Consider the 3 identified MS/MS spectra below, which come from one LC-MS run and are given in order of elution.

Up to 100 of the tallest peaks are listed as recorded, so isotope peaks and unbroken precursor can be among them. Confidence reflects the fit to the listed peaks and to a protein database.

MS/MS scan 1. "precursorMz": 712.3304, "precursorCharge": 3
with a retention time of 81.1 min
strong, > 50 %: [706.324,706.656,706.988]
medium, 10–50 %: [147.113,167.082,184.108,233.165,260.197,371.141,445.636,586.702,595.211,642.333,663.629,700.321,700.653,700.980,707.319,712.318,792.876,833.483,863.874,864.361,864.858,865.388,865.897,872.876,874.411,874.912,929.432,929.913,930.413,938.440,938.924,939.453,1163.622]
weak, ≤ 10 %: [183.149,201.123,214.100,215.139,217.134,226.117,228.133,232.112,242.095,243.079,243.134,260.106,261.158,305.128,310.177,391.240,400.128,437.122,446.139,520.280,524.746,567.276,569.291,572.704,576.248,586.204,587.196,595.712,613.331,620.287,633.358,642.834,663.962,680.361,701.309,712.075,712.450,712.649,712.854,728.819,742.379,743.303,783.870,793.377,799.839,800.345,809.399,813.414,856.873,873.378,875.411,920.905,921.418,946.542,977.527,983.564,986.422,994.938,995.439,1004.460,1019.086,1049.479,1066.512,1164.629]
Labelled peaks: 147.11 y1; 201.12 int(LS); 215.14 int(EL-CO); 232.11 a2; 242.10 b2-H2O; 243.08 b2-NH3; 243.13 int(EL); 260.11 b2; 260.20 y2; 371.14 b3-NH3; 391.24 y3; 520.28 y4; 633.36 y5; 706.32 parent-H2O+++; 706.66 parent-NH3+++; 706.99 parent-NH3+++ isotope; 707.32 parent-NH3+++ 2nd isotope; 783.87 y14-H2O++; 792.88 y14++; 793.38 y14++ isotope; 833.48 y7; 874.41 y15++; 874.91 y15++ isotope; 875.41 y15++ 2nd isotope; 929.43 y16-H2O++; 929.91 y16-NH3++; 930.41 y16-NH3++ isotope; 938.44 y16++
Top candidate: QMQYGEDLGELSLIEMLK, carrying a calcium ion in place of two protons (+37.947 Da) at an undetermined site
Chance of being right: 0.90

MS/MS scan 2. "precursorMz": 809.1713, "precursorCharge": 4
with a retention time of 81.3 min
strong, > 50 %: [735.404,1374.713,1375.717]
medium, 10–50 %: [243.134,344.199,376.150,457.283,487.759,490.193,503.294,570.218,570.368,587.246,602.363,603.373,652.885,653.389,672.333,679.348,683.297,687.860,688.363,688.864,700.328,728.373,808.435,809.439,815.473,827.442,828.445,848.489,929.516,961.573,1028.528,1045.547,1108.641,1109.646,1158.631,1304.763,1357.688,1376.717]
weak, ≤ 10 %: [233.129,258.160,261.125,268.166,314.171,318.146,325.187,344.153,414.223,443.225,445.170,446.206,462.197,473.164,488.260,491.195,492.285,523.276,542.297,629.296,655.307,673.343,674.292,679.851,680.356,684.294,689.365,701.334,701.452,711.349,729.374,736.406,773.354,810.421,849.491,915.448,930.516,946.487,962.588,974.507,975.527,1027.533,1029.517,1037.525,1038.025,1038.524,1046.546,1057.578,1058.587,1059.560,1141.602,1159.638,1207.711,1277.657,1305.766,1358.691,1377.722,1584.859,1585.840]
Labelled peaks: 233.13 int(PY-CO); 258.16 a2; 261.13 int(PY); 268.17 int(IPG); 318.15 int(PGY); 325.19 int(NPI); 376.15 int(PYD); 443.23 int(VNTQ); 446.21 int(PGYQ); 490.19 int(PYDN); 491.20 int(PYDN) isotope; 503.29 y4; 587.25 int(PYDNP); 602.36 y5; 674.29 int(PGYQNN); 679.35 y12-NH3++; 679.85 y12-NH3++ isotope; 680.36 y12-NH3++ 2nd isotope; 687.86 y12++; 688.36 y12++ isotope; 688.86 y12++ 2nd isotope; 689.37 y12++ 3rd isotope; 700.33 int(PYDNPI); 701.33 int(PYDNPI) isotope; 711.35 b6-NH3; 728.37 b6; 729.37 b6 isotope; 735.40 y13-H2O++; 815.47 y7; 827.44 b7; 828.45 b7 isotope; 929.52 y8; 930.52 y8 isotope; 974.51 b8; 1027.53 b9-H2O; 1028.53 b9-NH3; 1037.53 y18++; 1038.03 y18++ isotope; 1038.52 y18++ 2nd isotope; 1045.55 b9; 1046.55 b9 isotope; 1057.58 y9; 1058.59 y9 isotope; 1141.60 b10-NH3; 1158.63 b10; 1159.64 b10 isotope; 1277.66 y11; 1357.69 y12-NH3; 1358.69 y12-NH3 isotope; 1374.71 y12; 1375.72 y12 isotope; 1376.72 y12 2nd isotope; 1377.72 y12 3rd isotope; 1584.86 y14
Top candidate: WVNTQVVFALPYDNPIPGYQNNVVNTLR selected as M+2
Chance of being right: 0.98
Bond coverage: 13 of 27

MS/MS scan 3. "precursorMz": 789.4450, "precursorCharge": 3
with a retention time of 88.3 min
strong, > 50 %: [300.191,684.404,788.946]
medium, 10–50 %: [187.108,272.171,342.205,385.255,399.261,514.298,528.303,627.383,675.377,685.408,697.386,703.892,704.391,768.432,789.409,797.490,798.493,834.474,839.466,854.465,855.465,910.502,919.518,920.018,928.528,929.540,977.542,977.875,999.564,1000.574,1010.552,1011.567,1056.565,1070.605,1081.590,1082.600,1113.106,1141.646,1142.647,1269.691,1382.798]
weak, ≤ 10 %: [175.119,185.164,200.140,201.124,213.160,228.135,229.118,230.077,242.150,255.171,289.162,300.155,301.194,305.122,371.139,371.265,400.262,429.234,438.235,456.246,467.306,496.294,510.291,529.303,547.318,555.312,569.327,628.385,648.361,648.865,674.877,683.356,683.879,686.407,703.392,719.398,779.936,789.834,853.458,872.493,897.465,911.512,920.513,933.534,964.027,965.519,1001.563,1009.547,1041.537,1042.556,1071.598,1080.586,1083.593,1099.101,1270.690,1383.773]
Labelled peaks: 175.12 y1; 185.16 int(VL-CO); 187.11 b2; 201.12 int(TV); 213.16 int(VL); 229.12 int(VE); 242.15 int(LQ); 272.17 y2; 300.16 int(GIE); 300.19 b3; 301.19 b3 isotope; 342.21 int(LVE); 371.27 a4; 385.26 y3; 399.26 b4; 400.26 b4 isotope; 456.25 int(PGTTV); 496.29 y4-H2O; 510.29 b5-H2O; 514.30 y4; 528.30 b5; 529.30 b5 isotope; 569.33 int(PGTTVL); 627.38 y5; 628.39 y5 isotope; 684.40 y6; 685.41 y6 isotope; 686.41 y6 2nd isotope; 797.49 y7; 798.49 y7 isotope; 919.52 y18++; 920.02 y18++ isotope; 920.51 y18++ 2nd isotope; 928.53 y8; 929.54 y8 isotope; 999.56 y9; 1000.57 y9 isotope; 1070.61 y10; 1081.59 y21-NH3++; 1141.65 y11; 1142.65 y11 isotope; 1269.69 y12; 1270.69 y12 isotope; 1382.80 y13
Top candidate: SVLVEPGTTVLQAAAMIGIEIPR selected as M+1
Chance of being right: 0.99
Bond coverage: 17 of 22

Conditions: Sample from Psylliodes chrysocephalus. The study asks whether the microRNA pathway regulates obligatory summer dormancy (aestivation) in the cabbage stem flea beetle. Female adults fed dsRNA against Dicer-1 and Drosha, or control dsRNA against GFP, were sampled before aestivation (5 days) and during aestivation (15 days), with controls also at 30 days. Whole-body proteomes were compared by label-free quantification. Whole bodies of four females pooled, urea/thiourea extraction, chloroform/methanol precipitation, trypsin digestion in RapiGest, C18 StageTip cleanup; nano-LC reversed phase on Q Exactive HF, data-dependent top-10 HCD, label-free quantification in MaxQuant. Enzymatic digestion was performed using trypsin. The spectra were recorded with HCD fragmentation.